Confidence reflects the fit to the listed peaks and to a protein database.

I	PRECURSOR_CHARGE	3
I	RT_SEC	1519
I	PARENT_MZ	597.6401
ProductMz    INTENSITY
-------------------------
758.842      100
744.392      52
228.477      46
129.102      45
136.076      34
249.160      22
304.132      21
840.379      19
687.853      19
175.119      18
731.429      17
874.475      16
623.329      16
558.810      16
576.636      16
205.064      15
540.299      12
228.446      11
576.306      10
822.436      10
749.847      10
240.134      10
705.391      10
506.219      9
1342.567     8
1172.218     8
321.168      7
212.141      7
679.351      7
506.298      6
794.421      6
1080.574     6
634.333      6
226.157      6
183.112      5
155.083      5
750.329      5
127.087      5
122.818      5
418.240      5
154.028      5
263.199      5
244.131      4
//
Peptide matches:
1. M[Oxidation]GVLEEGGKGKEAAGSVR - 99%
PTMs: oxidation on M1
Chemical formula: C73H127N23O27S
Monoisotopic mass: 1789.8992 Da
Share of listed intensity explained: 34%
Bond coverage: 9 of 17
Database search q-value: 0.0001
Fragment ions: 744.392 y15++; 304.132 b3; 687.853 y14++; 175.119 y1; 874.475 y9; 623.329 y13++; 558.810 y12++; 576.636 parent-CH4SO+++ isotope; 205.064 b2; 576.306 parent-CH4SO+++; 822.436 y17++; 240.134 b3-CH4SO; 418.240 y4; 244.131 int GSV

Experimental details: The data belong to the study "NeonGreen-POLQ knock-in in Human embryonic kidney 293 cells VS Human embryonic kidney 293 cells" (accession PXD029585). Origin (species): Homo sapiens. Proteins were cut into peptides with trypsin. Peptides were fragmented with HCD and the spectra were recorded on Orbitrap Exploris 480.